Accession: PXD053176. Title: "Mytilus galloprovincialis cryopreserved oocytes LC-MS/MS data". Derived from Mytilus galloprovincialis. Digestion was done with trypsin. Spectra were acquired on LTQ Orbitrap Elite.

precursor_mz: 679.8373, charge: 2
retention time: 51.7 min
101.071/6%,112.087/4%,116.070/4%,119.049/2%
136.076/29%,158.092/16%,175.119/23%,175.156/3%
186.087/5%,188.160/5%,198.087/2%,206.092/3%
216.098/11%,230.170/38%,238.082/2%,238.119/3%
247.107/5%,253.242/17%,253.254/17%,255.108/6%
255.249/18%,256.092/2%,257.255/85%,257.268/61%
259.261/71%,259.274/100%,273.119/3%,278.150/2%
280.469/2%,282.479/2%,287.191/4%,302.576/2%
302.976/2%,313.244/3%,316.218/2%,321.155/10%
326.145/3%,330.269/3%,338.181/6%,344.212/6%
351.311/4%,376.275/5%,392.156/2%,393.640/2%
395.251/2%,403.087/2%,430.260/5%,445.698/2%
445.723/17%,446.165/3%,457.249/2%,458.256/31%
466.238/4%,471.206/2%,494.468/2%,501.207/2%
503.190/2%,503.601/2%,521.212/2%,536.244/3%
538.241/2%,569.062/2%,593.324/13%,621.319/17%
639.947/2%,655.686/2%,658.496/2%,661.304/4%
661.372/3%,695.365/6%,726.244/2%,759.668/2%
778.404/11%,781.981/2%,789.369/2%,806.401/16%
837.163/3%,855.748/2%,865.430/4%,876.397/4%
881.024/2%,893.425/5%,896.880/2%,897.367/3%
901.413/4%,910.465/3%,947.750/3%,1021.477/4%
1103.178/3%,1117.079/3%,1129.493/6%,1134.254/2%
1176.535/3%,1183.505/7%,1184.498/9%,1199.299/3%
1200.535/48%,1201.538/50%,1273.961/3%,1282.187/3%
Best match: [TMT6plex]-GGNYGQSQYR
Probability: 0.99
PTMs: a TMT 6/10/11-plex tag on the N-terminus
Formula: C55[13C]4H88N17[15N]O19
Share of listed intensity explained: 29%
Protein match: Epidermal growth factor receptor kinase substrate 8 (MGAL_10B049922, A0A8B6GM96)
Position in protein: 207-216
Measured neutral mass: 1357.660 Da
Order taken from the database: G5-Q6
Labelled peaks:
175.119: y1+ +R
338.181: y2+ +Y
466.238: y3+ +Q
901.413: y7+
287.191: b1+ +[TMT6plex]-G
344.212: b2+ +G
458.256: b3+ +N
621.319: b4+ +Y
806.401: b6+ +GQ
893.425: b7+ +S
1021.477: b8+ +Q
158.092: y1-NH3+
321.155: y2-NH3+
536.244: y4-NH3+
789.369: b6-NH3+
876.397: b7-NH3+
316.218: a2+
430.260: a3+
593.324: a4+
778.404: a6+
865.430: a7+
255.108: int. GQS-H2O
273.119: int. GQS
392.156: int. GNYG
101.071: imm(Q)
112.087: imm(R-NH3)
136.076: imm(Y)
230.170: whole tag